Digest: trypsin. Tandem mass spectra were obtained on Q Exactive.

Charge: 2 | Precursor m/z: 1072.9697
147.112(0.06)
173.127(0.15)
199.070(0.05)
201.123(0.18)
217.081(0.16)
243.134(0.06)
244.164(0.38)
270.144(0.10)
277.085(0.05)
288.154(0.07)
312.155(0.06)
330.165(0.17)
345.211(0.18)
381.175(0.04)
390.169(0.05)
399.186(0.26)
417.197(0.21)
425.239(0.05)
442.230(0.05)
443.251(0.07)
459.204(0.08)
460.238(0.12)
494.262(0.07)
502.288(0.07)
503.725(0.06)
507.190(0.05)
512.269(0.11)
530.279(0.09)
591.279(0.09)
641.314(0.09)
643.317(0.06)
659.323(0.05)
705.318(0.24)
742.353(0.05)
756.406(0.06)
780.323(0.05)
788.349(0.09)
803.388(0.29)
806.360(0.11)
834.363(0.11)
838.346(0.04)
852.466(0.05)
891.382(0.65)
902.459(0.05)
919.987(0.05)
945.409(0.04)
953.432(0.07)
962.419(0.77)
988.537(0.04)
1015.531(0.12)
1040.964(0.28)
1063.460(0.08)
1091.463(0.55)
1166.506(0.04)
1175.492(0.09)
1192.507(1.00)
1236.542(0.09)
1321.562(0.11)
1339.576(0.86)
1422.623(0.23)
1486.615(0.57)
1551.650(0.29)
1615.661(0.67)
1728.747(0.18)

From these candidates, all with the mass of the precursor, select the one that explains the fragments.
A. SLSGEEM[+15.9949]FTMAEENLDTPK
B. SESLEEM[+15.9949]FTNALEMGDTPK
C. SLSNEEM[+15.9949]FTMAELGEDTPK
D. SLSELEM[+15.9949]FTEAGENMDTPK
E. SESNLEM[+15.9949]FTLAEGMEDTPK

D
In terms of matched b and y ions, the counts are 6 for A, 7 for B, 6 for C, 22 for D and 5 for E.

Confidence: firm
Assigned peaks:
y1	147.112
y2	244.164
y3	345.211
y4	460.238
y5	591.279
y6	705.318
y7	834.363
y8	891.382
y9	962.419
y10	1091.463
y11	1192.507
y12	1339.576
y13	1486.615
y14	1615.661
y15	1728.747
b2	201.123
b3	288.154
b4	417.197
b5	530.279
b6	659.323
b7	806.360
b8	953.432
y4-H2O	442.230
y11-NH3	1175.492
y12-H2O	1321.562
y13-CH4SO	1422.623
y14-CH4SO	1551.650
b3-H2O	270.144
b4-H2O	399.186
b5-H2O	512.269
b6-H2O	641.314
b7-H2O	788.349
b11-H2O	1236.542
a2	173.127
a5	502.288
p-CH4SO 2+	1040.964
int SE-H2O	199.070
int SE	217.081
int EL	243.134
int EM[+15.9949]	277.085
int LSE-H2O	312.155
int LSE	330.165
int LEM[+15.9949]	390.169
int LSEL	443.251
int SELE	459.204